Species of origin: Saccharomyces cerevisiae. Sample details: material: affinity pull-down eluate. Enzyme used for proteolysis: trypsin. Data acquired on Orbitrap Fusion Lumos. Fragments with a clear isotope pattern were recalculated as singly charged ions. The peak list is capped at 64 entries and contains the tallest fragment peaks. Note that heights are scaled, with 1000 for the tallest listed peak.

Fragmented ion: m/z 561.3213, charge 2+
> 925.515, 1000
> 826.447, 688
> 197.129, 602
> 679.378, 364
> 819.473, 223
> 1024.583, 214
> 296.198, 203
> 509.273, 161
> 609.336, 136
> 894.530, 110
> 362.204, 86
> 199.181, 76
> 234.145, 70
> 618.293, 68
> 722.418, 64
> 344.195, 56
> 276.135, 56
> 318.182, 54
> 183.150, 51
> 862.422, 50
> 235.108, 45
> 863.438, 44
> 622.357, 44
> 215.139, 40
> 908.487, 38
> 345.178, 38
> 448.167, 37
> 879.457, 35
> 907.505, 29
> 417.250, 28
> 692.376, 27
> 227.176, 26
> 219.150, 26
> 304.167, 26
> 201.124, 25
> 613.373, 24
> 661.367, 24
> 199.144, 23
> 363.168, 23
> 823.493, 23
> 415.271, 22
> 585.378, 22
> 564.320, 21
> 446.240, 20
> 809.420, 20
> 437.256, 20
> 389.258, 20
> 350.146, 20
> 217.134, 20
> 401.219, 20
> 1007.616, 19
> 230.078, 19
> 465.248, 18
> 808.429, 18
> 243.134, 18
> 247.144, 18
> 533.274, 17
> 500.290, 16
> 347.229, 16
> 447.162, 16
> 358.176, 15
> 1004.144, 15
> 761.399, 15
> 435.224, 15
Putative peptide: PVVFGLFQSK (near certain)
Formula: C55H84N12O13
Precursor error: -0.0 ppm
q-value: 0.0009
Peak labels: 197.129 [b2], 199.144 [internal VV], 219.150 [internal VF-CO], 234.145 [y2], 247.144 [internal VF], 276.135 [internal FQ], 296.198 [b3], 304.167 [internal VFG], 318.182 [internal FGL], 344.195 [y3-H2O], 345.178 [y3-NH3], 362.204 [y3], 363.168 [internal FQS], 417.250 [internal VFGL], 446.240 [internal GLFQ], 465.248 [internal FGLF], 500.290 [b5], 509.273 [y4], 585.378 [a6], 613.373 [b6], 622.357 [y5], 661.367 [y6-H2O], 679.378 [y6], 808.429 [y7-H2O], 809.420 [y7-NH3], 826.447 [y7], 907.505 [y8-H2O], 908.487 [y8-NH3], 925.515 [y8], 1024.583 [y9]